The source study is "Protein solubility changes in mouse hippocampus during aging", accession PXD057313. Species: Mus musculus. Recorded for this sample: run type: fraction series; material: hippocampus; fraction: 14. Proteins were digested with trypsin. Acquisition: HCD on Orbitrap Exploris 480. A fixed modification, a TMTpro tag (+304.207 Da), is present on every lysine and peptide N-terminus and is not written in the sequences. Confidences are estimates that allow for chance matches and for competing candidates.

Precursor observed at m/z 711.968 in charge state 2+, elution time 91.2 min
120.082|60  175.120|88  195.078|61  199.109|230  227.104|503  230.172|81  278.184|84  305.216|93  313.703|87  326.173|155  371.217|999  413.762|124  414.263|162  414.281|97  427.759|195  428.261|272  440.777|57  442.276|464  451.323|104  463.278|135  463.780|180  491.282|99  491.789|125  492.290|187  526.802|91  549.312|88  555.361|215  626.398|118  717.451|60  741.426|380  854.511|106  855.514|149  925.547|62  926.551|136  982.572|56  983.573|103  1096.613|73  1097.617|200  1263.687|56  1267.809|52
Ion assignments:
y1	451.323
b2	491.282
b4	717.451
a2	463.278
intact tag	305.216
Sequence: ADIIAALK - 0.85
PTMs: only the fixed ones
Elemental formula: C53[13C]14H117N11[15N]4O17
Calculated mass: 1421.9103 Da
Intensity explained: 7%
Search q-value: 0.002
Protein match: Protein O-mannosyl-transferase TMEM260 (Tmem260, Q8BMD6)
Protein positions: 681-688